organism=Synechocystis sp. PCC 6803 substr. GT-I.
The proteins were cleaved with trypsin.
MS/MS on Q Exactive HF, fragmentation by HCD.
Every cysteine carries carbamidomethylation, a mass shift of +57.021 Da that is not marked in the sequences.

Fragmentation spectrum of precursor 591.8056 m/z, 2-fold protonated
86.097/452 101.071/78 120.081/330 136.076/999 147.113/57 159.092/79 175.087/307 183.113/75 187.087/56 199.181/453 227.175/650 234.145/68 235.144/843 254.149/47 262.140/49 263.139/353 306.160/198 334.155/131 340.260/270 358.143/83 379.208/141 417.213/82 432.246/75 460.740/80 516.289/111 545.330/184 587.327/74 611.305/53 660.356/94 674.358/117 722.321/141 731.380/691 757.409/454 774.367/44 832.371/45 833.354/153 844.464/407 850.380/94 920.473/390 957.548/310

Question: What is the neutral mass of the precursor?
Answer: Using (m/z − 1.00728) × 2, the mass is 1181.597 Da.

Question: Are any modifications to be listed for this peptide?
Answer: Nope.

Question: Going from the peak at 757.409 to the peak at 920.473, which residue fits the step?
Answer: That is a gap of 163.064, so it matches tyrosine (Y) (residue mass 163.063).

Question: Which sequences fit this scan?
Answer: YVYPDLGLDK
Confidence in the match: very strong, 99%
Alternative assignments: -

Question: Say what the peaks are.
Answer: Imm-L/I 86.097 | Imm-Y 136.076 | y1 147.113 | a2 235.144 | y2 262.140 | b2 263.139 | y7^2 379.208 | y4 432.246 | y8^2 460.740 | y5 545.330 | int. PDLGLD 611.305 | y6 660.356 | y7 757.409 | y8 920.473

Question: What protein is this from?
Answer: magnesium chelatase (chlH, P73020), residues 212 to 221.

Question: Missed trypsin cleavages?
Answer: No site was missed.